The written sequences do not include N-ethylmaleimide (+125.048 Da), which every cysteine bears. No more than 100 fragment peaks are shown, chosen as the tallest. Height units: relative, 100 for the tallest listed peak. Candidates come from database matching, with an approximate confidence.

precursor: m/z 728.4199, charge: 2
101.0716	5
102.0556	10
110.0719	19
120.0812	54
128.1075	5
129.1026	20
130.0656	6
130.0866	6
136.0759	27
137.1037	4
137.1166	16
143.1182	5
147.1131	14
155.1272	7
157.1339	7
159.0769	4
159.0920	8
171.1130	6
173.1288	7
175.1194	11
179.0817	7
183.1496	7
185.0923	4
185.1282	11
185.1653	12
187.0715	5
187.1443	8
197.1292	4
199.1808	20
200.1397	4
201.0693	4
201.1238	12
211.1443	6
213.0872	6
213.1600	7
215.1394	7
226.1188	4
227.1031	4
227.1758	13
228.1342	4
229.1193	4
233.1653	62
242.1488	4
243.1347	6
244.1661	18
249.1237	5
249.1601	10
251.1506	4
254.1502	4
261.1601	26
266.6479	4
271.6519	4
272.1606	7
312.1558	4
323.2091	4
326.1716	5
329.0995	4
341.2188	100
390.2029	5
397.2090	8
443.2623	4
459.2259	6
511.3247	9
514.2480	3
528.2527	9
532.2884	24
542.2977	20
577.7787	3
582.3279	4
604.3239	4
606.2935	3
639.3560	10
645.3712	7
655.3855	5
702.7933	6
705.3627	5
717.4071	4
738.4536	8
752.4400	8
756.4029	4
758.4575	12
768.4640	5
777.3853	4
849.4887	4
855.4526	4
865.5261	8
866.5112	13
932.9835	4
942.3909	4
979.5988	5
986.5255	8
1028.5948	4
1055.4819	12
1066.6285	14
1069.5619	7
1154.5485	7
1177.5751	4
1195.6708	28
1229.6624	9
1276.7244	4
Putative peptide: FIESLQNIGLPPK
Chance of being right: 90%
Other candidates: none in contention
PTMs: none
Calculated mass: 1454.8133 Da
Explained intensity: 42%
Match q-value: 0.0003
Source protein: LD31822p (Nepl3, Q9VMU6)
Residues: 182-194
Species: Drosophila melanogaster
Stretches of unproven order: F1-I2, N7-I8, G9-L10
Ion assignments:
* 101.0716 = Imm-Q
* 102.0556 = Imm-E
* 120.0812 = Imm-F
* 129.1026 = y1-H2O+
* 130.0866 = y1-NH3+
* 147.1131 = y1+
* 233.1653 = a2+
* 244.1661 = y2+
* 261.1601 = b2+
* 323.2091 = y3-H2O+
* 341.2188 = y3+
* 390.2029 = b3+
* 459.2259 = b4-H2O+
* 511.3247 = y5+
* 738.4536 = y7+
* 849.4887 = y8-NH3+
* 866.5112 = y8+
* 979.5988 = y9+
* 1066.6285 = y10+
* 1195.6708 = y11+

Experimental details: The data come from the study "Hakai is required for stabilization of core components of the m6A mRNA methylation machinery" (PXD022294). The sample under study is from Drosophila melanogaster. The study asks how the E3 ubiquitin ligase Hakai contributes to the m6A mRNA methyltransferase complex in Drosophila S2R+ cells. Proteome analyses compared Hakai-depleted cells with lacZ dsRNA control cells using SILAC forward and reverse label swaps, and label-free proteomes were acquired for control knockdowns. Proteins were cut into peptides with trypsin. MS/MS on Q Exactive Plus, fragmentation by HCD.